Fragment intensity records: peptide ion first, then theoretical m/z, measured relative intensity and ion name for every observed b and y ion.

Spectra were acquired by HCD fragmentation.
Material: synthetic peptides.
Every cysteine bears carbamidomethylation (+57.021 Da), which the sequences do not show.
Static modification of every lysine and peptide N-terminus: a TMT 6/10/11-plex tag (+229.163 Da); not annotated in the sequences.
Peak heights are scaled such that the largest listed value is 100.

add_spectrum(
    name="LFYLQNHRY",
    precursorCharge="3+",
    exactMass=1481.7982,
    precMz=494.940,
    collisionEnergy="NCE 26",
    mz=[182.081, 238.124, 295.146, 338.182, 343.254, 359.175, 415.717, 475.241, 490.323, 570.783, 589.284, 651.369, 653.386, 717.343, 766.470, 830.427, 894.529, 1008.572],
    i=[2, 4, 4, 6, 6, 5, 6, 17, 53, 2, 53, 2, 100, 51, 37, 10, 7, 4],
    ann=["y1", "y3^2+", "y4^2+", "y2", "b1", "y5^2+", "y6^2+", "y3", "b2", "y8^2+", "y4", "b8^2+", "b3", "y5", "b4", "y6", "b5", "b6"]
)

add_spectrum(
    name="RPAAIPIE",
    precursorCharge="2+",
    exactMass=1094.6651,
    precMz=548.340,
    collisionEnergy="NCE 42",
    mz=[148.060, 261.145, 313.203, 358.197, 369.745, 386.271, 418.271, 471.281, 474.813, 483.324, 554.361, 625.398, 738.482],
    i=[12, 29, 55, 31, 51, 30, 100, 2, 8, 1, 9, 62, 50],
    ann=["y1", "y2", "b4^2+", "y3", "b5^2+", "b1", "b6^2+", "y4", "b7^2+", "b2", "b3", "b4", "b5"]
)

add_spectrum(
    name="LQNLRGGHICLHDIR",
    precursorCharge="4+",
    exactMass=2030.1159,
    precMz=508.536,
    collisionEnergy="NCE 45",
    mz=[175.119, 270.648, 288.203, 343.254, 369.219, 403.230, 427.774, 456.285, 460.257, 471.313, 484.796, 553.325, 585.356, 609.867, 653.373, 689.882, 698.440, 813.404, 926.488, 968.584, 1105.643],
    i=[60, 9, 100, 17, 2, 12, 7, 4, 1, 19, 23, 46, 13, 5, 9, 3, 6, 10, 3, 8, 3],
    ann=["y1", "y4^2+", "y2", "b1", "b8^3+", "y3", "b5^2+", "b6^2+", "b10^3+", "b2", "b7^2+", "b8^2+", "b3", "b9^2+", "y5", "b10^2+", "b4", "y6", "y7", "b7", "b8"]
)

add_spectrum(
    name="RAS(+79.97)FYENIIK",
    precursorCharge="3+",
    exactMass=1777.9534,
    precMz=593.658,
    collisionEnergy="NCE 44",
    mz=[193.639, 229.158, 312.657, 376.276, 386.271, 457.308, 467.723, 489.360, 589.266, 602.444, 716.487, 845.529],
    i=[19, 9, 6, 100, 11, 6, 2, 76, 4, 13, 6, 3],
    ann=["b1^2+", "b2^2+", "b3^2+", "y1", "b1", "b2", "b5^2+", "y2", "b7^2+", "y3", "y4", "y5"]
)

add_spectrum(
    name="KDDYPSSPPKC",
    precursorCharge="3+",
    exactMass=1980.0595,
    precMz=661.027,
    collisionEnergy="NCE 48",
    mz=[179.048, 294.218, 317.183, 351.731, 365.710, 409.245, 490.776, 536.306, 539.303, 582.819, 633.359, 702.455, 730.412, 817.482, 980.545, 1001.529],
    i=[4, 1, 3, 20, 5, 100, 7, 10, 4, 3, 24, 5, 16, 17, 2, 1],
    ann=["y1", "b1^2+", "y3^2+", "b2^2+", "y4^2+", "b3^2+", "b4^2+", "y2", "b5^2+", "b6^2+", "y3", "b2", "y4", "b3", "b4", "y7"]
)

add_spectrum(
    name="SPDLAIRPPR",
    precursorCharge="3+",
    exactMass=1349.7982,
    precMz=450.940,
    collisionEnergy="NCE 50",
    mz=[175.119, 272.172, 317.202, 319.708, 355.227, 369.224, 411.769, 414.255, 517.809, 525.326, 529.282, 638.410, 642.366, 709.447, 713.403],
    i=[51, 16, 63, 1, 2, 38, 7, 1, 2, 1, 100, 2, 12, 1, 4],
    ann=["y1", "y2", "b1", "y5^2+", "y6^2+", "y3", "y7^2+", "b2", "y9^2+", "y4", "b3", "y5", "b4", "y6", "b5"]
)

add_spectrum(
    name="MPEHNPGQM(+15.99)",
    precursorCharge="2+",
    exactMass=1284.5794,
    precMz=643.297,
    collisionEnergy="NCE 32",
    mz=[166.053, 294.112, 351.133, 361.211, 362.686, 419.708, 448.186, 458.263, 468.234, 496.745, 560.774, 562.229, 587.306, 699.288, 724.365, 838.408, 925.383, 992.482, 1120.541],
    i=[11, 5, 4, 19, 12, 38, 71, 1, 7, 20, 25, 7, 23, 1, 43, 100, 3, 8, 2],
    ann=["y1", "y2", "y3", "b1", "b4^2+", "b5^2+", "y4", "b2", "b6^2+", "b7^2+", "b8^2+", "y5", "b3", "y6", "b4", "b5", "y8", "b7", "b8"]
)

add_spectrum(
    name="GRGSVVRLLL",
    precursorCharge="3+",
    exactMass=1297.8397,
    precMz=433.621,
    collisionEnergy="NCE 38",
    mz=[132.102, 222.150, 245.186, 250.661, 287.192, 294.177, 343.711, 393.245, 471.296, 506.835, 514.371, 613.440, 712.508, 785.483, 799.540, 856.561],
    i=[67, 62, 33, 38, 14, 14, 100, 81, 10, 14, 14, 52, 14, 5, 10, 19],
    ann=["y1", "b2^2+", "y2", "b3^2+", "b1", "b4^2+", "b5^2+", "b6^2+", "b7^2+", "y9^2+", "y4", "y5", "y6", "b6", "y7", "y8"]
)

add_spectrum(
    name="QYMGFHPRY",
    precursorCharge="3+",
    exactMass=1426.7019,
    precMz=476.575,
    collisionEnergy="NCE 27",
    mz=[120.081, 182.081, 286.651, 358.229, 360.185, 388.696, 435.235, 497.244, 521.292, 572.294, 652.333, 709.354, 719.362, 776.384, 856.422, 907.424, 1070.488],
    i=[26, 13, 20, 22, 2, 5, 100, 15, 48, 35, 12, 64, 7, 40, 73, 6, 4],
    ann=["immonium F", "y1", "y4^2+", "b1", "y5^2+", "y6^2+", "y3", "b6^2+", "b2", "y4", "b3", "b4", "y5", "y6", "b5", "y7", "y8"]
)

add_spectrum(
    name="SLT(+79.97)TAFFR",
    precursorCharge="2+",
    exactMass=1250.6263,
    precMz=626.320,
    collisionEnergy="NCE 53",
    mz=[175.119, 317.202, 322.187, 430.286, 469.256, 540.293],
    i=[100, 73, 15, 23, 5, 7],
    ann=["y1", "b1", "y2", "b2", "y3", "y4"]
)

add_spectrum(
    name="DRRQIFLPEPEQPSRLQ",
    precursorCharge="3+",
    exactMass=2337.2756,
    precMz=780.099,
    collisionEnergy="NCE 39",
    mz=[147.076, 260.160, 329.203, 345.197, 393.233, 416.262, 501.298, 523.309, 579.851, 600.346, 692.899, 728.405, 805.946, 857.448, 869.976, 919.500, 954.500, 997.550, 1083.543, 1180.596],
    i=[47, 9, 6, 100, 11, 10, 19, 16, 11, 45, 36, 28, 21, 17, 12, 14, 68, 10, 10, 30],
    ann=["y1", "y2", "b3^2+", "b1", "b4^2+", "y3", "b2", "b6^2+", "b7^2+", "y5", "b9^2+", "y6", "b11^2+", "y7", "b12^2+", "y15^2+", "y8", "y16^2+", "y9", "y10"]
)

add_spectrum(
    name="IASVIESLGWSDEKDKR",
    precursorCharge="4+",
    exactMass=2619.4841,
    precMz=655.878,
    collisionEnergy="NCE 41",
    mz=[175.119, 266.692, 324.206, 335.559, 343.254, 378.573, 414.291, 416.915, 445.926, 501.323, 502.834, 507.952, 526.960, 532.377, 564.654, 567.356, 593.665, 600.392, 624.869, 636.679, 647.404, 668.385, 674.374, 713.476, 761.425, 789.936, 816.131, 842.518, 846.478, 889.994, 929.551, 954.515, 1011.057, 1045.065, 1060.591, 1099.656, 1104.107, 1139.626, 1335.763],
    i=[13, 35, 2, 2, 19, 11, 18, 2, 1, 70, 6, 5, 8, 40, 5, 19, 9, 100, 4, 4, 3, 16, 4, 37, 12, 51, 3, 19, 13, 24, 14, 18, 9, 4, 1, 3, 1, 3, 3],
    ann=["y1", "y2^2+", "y3^2+", "y4^3+", "b1", "y5^3+", "b2", "y6^3+", "y7^3+", "b3", "y4^2+", "y8^3+", "y9^3+", "y2", "y10^3+", "y5^2+", "y11^3+", "b4", "y6^2+", "y12^3+", "y3", "y7^2+", "y13^3+", "b5", "y8^2+", "y9^2+", "b16^3+", "b6", "y10^2+", "y11^2+", "b7", "y12^2+", "y13^2+", "b15^2+", "y14^2+", "b9", "y15^2+", "y16^2+", "y7"]
)

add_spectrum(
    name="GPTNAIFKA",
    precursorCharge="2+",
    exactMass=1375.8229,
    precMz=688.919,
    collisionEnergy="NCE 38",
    mz=[287.192, 384.244, 447.313, 485.292, 545.827, 594.381, 599.335, 644.395, 670.372, 707.465, 778.502, 783.456, 892.545, 930.525, 993.593, 1090.646],
    i=[84, 5, 54, 18, 3, 100, 54, 75, 78, 43, 26, 68, 15, 30, 6, 25],
    ann=["b1", "b2", "y2", "b3", "y8^2+", "y3", "b4", "b8^2+", "b5", "y4", "y5", "b6", "y6", "b7", "y7", "y8"]
)

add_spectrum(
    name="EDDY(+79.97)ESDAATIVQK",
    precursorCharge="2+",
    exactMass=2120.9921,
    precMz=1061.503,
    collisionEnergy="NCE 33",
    mz=[359.213, 376.276, 474.240, 504.334, 589.267, 603.403, 716.487, 817.534, 832.296, 888.572, 959.609, 961.339, 1048.371, 1074.636, 1161.668, 1163.398, 1234.435, 1290.710, 1305.472, 1406.520, 1519.604, 1533.740, 1618.672, 1648.767, 1746.731, 1763.794],
    i=[34, 100, 67, 99, 100, 98, 30, 36, 14, 26, 80, 31, 11, 10, 20, 80, 22, 7, 23, 8, 12, 22, 18, 14, 14, 7],
    ann=["b1", "y1", "b2", "y2", "b3", "y3", "y4", "y5", "b4", "y6", "y7", "b5", "b6", "y8", "y9", "b7", "b8", "y10", "b9", "b10", "b11", "y11", "b12", "y12", "b13", "y13"]
)